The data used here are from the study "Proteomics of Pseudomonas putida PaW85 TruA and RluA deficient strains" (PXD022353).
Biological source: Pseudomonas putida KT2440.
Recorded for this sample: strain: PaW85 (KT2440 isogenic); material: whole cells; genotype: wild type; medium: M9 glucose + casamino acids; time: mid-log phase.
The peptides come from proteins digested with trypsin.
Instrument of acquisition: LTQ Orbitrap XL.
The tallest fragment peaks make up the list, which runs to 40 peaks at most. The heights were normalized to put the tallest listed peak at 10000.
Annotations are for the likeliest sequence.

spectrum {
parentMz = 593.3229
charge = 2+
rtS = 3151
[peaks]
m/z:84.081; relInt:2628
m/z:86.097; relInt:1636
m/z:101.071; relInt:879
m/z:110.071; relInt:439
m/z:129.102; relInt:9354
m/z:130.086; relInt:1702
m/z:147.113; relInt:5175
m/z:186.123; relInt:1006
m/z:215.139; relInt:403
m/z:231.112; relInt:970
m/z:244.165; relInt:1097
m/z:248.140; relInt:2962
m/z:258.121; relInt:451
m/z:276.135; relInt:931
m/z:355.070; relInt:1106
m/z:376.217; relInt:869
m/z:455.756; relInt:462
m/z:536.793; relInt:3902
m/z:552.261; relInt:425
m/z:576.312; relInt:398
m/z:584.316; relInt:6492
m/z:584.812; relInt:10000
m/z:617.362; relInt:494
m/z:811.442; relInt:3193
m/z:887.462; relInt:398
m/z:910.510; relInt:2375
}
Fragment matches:
147.113 → y1
376.217 → y3
617.362 → y5
811.442 → y7
910.510 → y8
455.756 → y8(2+)
276.135 → b2
129.102 → y1-18
130.086 → y1-17
258.121 → b2-18
552.261 → b5-17
101.071 → a1
248.140 → a2
584.316 → prec-18(2+)
584.812 → prec-17(2+)
84.081 → imm. K-17
86.097 → imm. L/I
110.071 → imm. H
Top candidate: QFVGHLQTQK (prob. 99%)
Modified residues: none; Elemental formula: C53H84N16O15; Calculated monoisotopic mass: 1184.6302 Da; Error: +0.9 ppm; Intensity explained: 84%; Cleavages seen: 5 of 9; Order not fixed by the main ion series: Q1-F2, G4-H5, L6-Q7, T8-Q9